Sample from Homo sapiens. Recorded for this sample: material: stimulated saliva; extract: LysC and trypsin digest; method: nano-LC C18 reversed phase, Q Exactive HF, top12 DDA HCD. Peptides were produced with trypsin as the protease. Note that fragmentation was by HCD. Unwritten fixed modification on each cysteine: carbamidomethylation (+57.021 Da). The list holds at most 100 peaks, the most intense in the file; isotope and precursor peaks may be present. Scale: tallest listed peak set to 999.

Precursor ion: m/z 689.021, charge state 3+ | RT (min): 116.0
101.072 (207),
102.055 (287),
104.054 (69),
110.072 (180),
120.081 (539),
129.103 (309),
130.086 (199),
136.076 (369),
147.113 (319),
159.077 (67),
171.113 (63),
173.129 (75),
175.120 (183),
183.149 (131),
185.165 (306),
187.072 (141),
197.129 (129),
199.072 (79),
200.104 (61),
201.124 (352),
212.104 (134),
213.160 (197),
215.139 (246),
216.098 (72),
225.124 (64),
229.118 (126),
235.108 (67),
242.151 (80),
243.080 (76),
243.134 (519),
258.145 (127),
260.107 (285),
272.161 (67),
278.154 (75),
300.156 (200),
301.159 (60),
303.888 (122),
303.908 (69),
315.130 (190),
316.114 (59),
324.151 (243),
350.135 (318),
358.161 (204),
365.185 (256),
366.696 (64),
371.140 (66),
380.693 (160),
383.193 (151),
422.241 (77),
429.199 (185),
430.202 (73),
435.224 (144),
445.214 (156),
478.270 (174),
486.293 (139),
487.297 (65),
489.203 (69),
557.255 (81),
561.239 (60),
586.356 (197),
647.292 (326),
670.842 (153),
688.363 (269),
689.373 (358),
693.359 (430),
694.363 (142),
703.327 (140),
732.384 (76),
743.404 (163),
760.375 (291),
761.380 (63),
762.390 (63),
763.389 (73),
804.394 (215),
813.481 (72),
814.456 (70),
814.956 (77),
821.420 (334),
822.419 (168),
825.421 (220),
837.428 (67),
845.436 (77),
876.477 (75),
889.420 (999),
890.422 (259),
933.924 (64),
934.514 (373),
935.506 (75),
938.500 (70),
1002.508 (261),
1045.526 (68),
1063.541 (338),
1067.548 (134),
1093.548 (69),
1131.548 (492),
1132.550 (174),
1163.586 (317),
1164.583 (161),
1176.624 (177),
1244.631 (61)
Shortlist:
* RTMQ(+0.98)ELEIELQSQLSMK [50%]
* RTM(+15.99)QNLEIELQSQLSMK [35%]
Neutral mass: 2064.041 Da
Interpreted peaks, taking the likeliest candidate:
- 147.113: y1 +K
- 278.154: y2 +M
- 365.185: y3 +S
- 478.270: y4 +L
- 693.359: y6 +SQ
- 821.420: y7 +Q
- 934.514: y8 +L
- 1063.541: y9 +E
- 1176.624: y10 +I
- 647.292: b5
- 324.151: b5^2
- 760.375: b6 +L
- 380.693: b6^2
- 889.420: b7 +E
- 445.214: b7^2
- 1002.508: b8 +I
- 1131.548: b9 +E
- 1244.631: b10 +L
- 129.103: y1-H2O
- 130.086: y1-NH3
- 804.394: y7-NH3
- 1045.526: y9-H2O
- 557.255: b9-H2O^2
- 101.072: Imm-Q
- 102.055: Imm-E
- 104.054: Imm-M
- 694.363: y6 M+1
- 761.380: b6 M+1
- 822.419: y7 M+1
- 890.422: b7 M+1
- 1132.550: b9 M+1